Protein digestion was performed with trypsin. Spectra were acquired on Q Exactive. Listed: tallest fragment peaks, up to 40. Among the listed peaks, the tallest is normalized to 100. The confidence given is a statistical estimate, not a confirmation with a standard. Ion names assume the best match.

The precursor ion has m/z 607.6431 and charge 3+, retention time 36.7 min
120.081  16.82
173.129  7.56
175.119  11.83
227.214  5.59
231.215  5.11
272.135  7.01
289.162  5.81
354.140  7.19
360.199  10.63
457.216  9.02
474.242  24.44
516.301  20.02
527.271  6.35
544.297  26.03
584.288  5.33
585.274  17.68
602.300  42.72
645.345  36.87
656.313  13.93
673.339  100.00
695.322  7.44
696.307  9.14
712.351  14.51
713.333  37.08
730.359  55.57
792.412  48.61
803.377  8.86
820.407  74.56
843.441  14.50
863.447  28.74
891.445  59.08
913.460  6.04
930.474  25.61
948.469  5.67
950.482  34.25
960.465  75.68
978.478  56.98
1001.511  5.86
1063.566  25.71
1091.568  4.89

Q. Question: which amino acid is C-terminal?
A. Arginine [R].

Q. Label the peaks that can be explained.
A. 120.081 -> imm. F, 175.119 -> y1, 272.135 -> y2-NH3, 289.162 -> y2, 360.199 -> y3, 457.216 -> y4-NH3, 474.242 -> y4, 516.301 -> a3, 527.271 -> b3-NH3, 544.297 -> b3, 585.274 -> y5-NH3, 602.300 -> y5, 645.345 -> a4, 656.313 -> b4-NH3, 673.339 -> b4, 695.322 -> y12-NH3++, 713.333 -> y6-NH3, 730.359 -> y6, 792.412 -> a5, 803.377 -> b5-NH3, 820.407 -> b5, 843.441 -> y7, 863.447 -> a6, 891.445 -> b6, 930.474 -> y8, 950.482 -> a7, 960.465 -> b7-H2O, 978.478 -> b7, 1001.511 -> y9, 1063.566 -> a8, 1091.568 -> b8

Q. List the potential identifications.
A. (itraq4)-RNEEFASLQQNANR
How sure: 99%